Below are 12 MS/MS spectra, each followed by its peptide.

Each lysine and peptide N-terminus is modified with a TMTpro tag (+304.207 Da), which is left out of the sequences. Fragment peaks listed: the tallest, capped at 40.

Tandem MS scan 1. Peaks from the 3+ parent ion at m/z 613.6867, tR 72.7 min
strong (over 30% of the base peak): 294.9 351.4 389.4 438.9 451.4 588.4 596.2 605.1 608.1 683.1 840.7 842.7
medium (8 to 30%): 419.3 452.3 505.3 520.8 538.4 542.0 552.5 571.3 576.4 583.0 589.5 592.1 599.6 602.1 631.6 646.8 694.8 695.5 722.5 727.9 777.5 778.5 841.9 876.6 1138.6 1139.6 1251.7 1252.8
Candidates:
* NPNFVFDIHK: very high
Modified residues: only the fixed ones
Explained intensity: 55%
Residues whose order the peaks leave open: P2-N3, F6-D7
Identified fragments: {"y2^2": 294.9, "y3^2": 351.4, "b4^2": 389.4, "b1": 419.3, "b5^2": 438.9, "y1": 451.4, "y1 isotope": 452.3, "y2": 588.4, "y2 isotope": 589.5, "y7^2": 605.1, "precursor-H2O^3": 608.1, "b9^2": 694.8, "b4": 777.5, "b4 isotope": 778.5, "b5": 876.6, "b7": 1138.6, "b8": 1251.7, "b8 isotope": 1252.8}

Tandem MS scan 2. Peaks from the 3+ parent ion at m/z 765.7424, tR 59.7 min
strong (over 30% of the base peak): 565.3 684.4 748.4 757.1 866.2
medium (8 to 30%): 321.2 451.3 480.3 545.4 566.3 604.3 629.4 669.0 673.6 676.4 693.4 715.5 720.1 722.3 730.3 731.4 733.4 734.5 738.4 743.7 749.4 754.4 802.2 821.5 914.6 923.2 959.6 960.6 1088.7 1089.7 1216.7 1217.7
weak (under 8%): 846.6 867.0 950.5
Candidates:
* GIEQNIEQEEQQNK: very high
Modified residues: only the fixed ones
Explained intensity: 44%
Residues whose order the peaks leave open: G1-I6
Identified fragments: {"y1": 451.3, "y2": 565.3, "y2 isotope": 566.3, "b3 or y7^2": 604.3, "y8^2": 669.0, "b9^2": 673.6, "y3-NH3": 676.4, "y3": 693.4, "b4-NH3": 715.5, "b11^2": 802.2, "y4": 821.5, "b12^2": 866.2, "b13^2": 923.2, "y5": 950.5, "b6": 959.6, "b6 isotope": 960.6, "b7": 1088.7, "b7 isotope": 1089.7, "b8": 1216.7, "b8 isotope": 1217.7}

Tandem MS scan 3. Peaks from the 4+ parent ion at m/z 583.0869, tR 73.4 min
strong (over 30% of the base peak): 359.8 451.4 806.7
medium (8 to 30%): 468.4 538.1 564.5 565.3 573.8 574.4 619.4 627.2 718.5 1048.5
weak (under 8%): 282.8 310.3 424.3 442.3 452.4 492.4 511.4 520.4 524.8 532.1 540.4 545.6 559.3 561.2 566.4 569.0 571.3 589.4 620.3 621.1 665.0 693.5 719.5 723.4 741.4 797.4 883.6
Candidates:
* SQVVPSVANTYSVEIK: high
Modified residues: only the fixed ones
Explained intensity: 59%
Residues whose order the peaks leave open: S1-Q2, P5-V7, A8-V13
Identified fragments: {"y2^2": 282.8, "b4^2": 359.8, "y1": 451.4, "y1 isotope": 452.4, "a2": 492.4, "b2": 520.4, "y2": 564.5, "b3": 619.4, "b3 isotope": 620.3, "y9^2": 665.0, "y3": 693.5, "b4": 718.5, "b4 isotope": 719.5, "y12^2": 806.7, "b14^2": 883.6}

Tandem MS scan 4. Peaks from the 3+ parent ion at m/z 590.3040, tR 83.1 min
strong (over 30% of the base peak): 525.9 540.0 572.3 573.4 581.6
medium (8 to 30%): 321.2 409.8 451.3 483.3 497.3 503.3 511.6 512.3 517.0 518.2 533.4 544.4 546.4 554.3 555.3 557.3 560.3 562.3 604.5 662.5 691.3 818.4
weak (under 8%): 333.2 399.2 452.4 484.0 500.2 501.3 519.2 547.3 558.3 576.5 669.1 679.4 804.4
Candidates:
* AELEAFLEEEER: high
Modified residues: only the fixed ones
Explained intensity: 18%
Residues whose order the peaks leave open: A1-L3, E4-A5, E10-R12
Identified fragments: {"b6^2": 483.3, "b7^2": 540.0, "y4": 562.3, "y9^2": 576.5, "b8^2": 604.5, "b9^2": 669.1, "y5": 691.3, "y6": 804.4, "b5": 818.4}

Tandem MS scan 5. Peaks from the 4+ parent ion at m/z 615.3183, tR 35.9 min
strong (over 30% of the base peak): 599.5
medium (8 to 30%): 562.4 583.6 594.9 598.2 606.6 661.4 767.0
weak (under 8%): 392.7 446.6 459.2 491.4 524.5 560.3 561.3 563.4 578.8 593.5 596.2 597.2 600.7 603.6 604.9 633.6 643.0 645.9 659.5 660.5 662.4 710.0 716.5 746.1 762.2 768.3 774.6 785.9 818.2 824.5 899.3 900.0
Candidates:
* SVAVYSEQDKM(ox)HM(ox)HR: very high
Modified residues: oxidation on M11 and oxidation on M13
Explained intensity: 17%
Residues whose order the peaks leave open: S1-V2, D9-M11, M13-R15
Identified fragments: {"y3": 459.2, "b2": 491.4, "b3": 562.4, "y4": 596.2, "y7^2": 645.9, "b4": 661.4, "b4 isotope": 662.4, "y8^2": 710.0, "y9^2": 774.6, "b5": 824.5}

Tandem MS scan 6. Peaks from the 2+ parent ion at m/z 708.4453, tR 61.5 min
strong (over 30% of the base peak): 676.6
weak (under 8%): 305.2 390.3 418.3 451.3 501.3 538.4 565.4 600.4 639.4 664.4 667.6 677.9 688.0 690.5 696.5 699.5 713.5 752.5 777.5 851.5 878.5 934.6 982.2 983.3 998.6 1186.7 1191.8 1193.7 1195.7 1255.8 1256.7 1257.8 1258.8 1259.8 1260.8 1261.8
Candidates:
* IM(ox)VITSK: very high
Modified residues: oxidation on M2
Explained intensity: 26%
Residues whose order the peaks leave open: none
Identified fragments: {"a1": 390.3, "b1": 418.3, "y1": 451.3, "y2": 538.4, "b2": 565.4, "y3": 639.4, "b3": 664.4, "precursor-H2O^2": 699.5, "y4": 752.5, "b4": 777.5, "y5": 851.5, "b5": 878.5, "y6": 998.6}

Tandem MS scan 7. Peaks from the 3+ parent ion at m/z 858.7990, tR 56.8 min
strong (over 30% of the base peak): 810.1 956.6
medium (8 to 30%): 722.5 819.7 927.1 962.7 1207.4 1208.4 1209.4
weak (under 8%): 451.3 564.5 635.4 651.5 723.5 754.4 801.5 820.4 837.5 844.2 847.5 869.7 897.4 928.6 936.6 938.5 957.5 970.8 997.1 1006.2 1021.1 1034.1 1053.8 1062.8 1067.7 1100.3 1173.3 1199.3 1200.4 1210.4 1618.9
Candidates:
* ASATPSHPPTQQMVDASIK: very high
Modified residues: only the fixed ones
Explained intensity: 74%
Residues whose order the peaks leave open: S2-A3, P5-H7, P8-Q12
Identified fragments: {"y1": 451.3, "y2": 564.5, "b4": 635.4, "y3": 651.5, "y4": 722.5, "y4 isotope": 723.5, "b12^2": 754.4, "y12^2": 810.1, "b6 or b13^2": 819.7, "y5": 837.5, "b15^2": 927.1, "a7": 928.6, "y6": 936.6, "b7-H2O": 938.5, "b7": 956.6, "b7 isotope": 957.5, "b16^2": 962.7, "y15^2": 970.8, "b17-H2O^2": 997.1, "b17^2": 1006.2, "y16^2": 1021.1, "b18^2": 1062.8, "y7": 1067.7, "y18^2": 1100.3, "y12": 1618.9}

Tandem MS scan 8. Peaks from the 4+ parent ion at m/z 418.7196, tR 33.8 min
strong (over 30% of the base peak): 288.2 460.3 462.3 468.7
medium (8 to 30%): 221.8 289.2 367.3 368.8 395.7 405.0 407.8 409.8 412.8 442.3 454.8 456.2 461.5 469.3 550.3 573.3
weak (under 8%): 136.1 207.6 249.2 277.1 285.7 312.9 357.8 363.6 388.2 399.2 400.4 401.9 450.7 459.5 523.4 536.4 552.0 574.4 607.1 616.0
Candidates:
* HQNDHYIGDIR: very high
Modified residues: only the fixed ones
Explained intensity: 70%
Residues whose order the peaks leave open: N3-D4, G8-D9, I10-R11
Identified fragments: {"immonium Y": 136.1, "b1^2": 221.8, "y2": 288.2, "b6^3": 367.3, "y6^2": 368.8, "b4^2": 400.4, "b7^3 or y10-H2O^3": 405.0, "b1": 442.3, "y4": 460.3, "b9^3": 462.3, "b5^2": 468.7, "b6^2": 550.3, "y9^2": 552.0, "y5": 573.3, "y5 isotope": 574.4, "y10^2": 616.0}

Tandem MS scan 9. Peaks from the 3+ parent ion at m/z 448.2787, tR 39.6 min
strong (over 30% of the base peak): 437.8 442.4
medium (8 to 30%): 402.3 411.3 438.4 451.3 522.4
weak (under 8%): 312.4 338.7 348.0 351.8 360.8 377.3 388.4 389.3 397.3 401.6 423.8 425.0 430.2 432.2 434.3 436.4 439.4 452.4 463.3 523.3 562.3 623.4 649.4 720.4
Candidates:
* ASVSATAK: very high
Modified residues: only the fixed ones
Explained intensity: 86%
Residues whose order the peaks leave open: A1-S4
Identified fragments: {"y3^2": 312.4, "b5-H2O^2": 351.8, "b5^2": 360.8, "b6-H2O^2": 402.3, "b6^2": 411.3, "b7-H2O^2": 437.8, "precursor-H2O^3": 442.4, "y1": 451.3, "y1 isotope": 452.4, "y2": 522.4, "y2 isotope": 523.3, "y3": 623.4, "b4": 649.4, "b5": 720.4}

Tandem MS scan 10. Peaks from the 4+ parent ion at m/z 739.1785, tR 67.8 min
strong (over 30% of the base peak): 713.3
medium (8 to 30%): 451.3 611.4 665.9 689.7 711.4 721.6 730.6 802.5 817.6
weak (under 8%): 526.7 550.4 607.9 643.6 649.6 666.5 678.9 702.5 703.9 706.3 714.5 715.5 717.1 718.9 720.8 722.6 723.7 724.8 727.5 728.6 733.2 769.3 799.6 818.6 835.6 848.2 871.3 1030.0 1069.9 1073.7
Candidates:
* TVAAPVAHYAAPAVAHYAAPAVVK: very high
Modified residues: only the fixed ones
Explained intensity: 56%
Residues whose order the peaks leave open: T1-A15, Y17-A18, P20-A21
Identified fragments: {"y1": 451.3, "y2": 550.4, "b16^3": 611.4, "y3": 649.6, "y10^2 or b17^3": 665.9, "b18^3": 689.7, "y4-H2O": 702.5, "b19^3": 713.3, "b22^3": 802.5, "y5": 817.6, "y5 isotope": 818.6, "b15^2": 848.2}

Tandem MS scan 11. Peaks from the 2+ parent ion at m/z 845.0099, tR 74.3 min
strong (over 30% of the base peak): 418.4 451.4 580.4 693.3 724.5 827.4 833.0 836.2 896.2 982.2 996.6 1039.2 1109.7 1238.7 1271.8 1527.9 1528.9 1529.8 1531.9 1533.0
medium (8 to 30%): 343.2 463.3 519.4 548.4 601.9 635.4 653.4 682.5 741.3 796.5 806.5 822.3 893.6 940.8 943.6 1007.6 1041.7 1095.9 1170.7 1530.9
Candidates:
* LTYNSLLEK: very high
Modified residues: only the fixed ones
Explained intensity: 45%
Residues whose order the peaks leave open: none
Identified fragments: {"b1": 418.4, "y1": 451.4, "b2": 519.4, "y2": 580.4, "b3": 682.5, "y3": 693.3, "b4": 796.5, "y4": 806.5, "precursor-H2O^2": 836.2, "y5": 893.6, "b6": 996.6, "y6": 1007.6, "b7": 1109.7, "y7": 1170.7, "b8": 1238.7, "y8": 1271.8}

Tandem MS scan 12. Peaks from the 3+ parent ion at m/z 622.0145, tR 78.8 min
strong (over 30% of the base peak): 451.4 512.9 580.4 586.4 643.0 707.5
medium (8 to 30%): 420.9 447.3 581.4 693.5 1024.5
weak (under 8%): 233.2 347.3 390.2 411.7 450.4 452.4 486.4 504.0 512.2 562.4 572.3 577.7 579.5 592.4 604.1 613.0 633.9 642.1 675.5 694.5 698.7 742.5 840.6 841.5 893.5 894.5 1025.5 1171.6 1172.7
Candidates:
* AAFGNGAMFIEK: very high
Modified residues: only the fixed ones
Explained intensity: 93%
Residues whose order the peaks leave open: A1-A7
Identified fragments: {"y3^2": 347.3, "y4^2": 420.9, "b2 or b7^2": 447.3, "y1": 451.4, "y1 isotope": 452.4, "y5^2": 486.4, "b8^2": 512.9, "y2-H2O": 562.4, "y2": 580.4, "y2 isotope": 581.4, "b9^2": 586.4, "b10-H2O^2": 633.9, "b10^2": 643.0, "y3": 693.5, "y3 isotope": 694.5, "b11^2": 707.5, "y4": 840.6, "y4 isotope": 841.5, "b7": 893.5, "b7 isotope": 894.5, "b8": 1024.5, "b8 isotope": 1025.5, "b9": 1171.6, "b9 isotope": 1172.7}

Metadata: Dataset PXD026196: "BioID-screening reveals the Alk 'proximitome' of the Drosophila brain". The biological material was derived from Drosophila melanogaster. The study maps proteins in proximity to the receptor tyrosine kinase Alk in the Drosophila larval brain by in vivo proximity labelling with BirA*, TurboID and miniTurbo fused to endogenous Alk via CRISPR/Cas9 knock-in. Biotinylated proteins were enriched on streptavidin and quantified by multiplexed TMTpro LC-MS/MS against control brains. Sample details: material: larval brain; extract: streptavidin pull-down of biotinylated proteins. The digesting enzyme was trypsin. Peptides were fragmented with CID and the spectra were recorded on Orbitrap Fusion Lumos. MS2 resolution: low (0.5 m/z tolerance).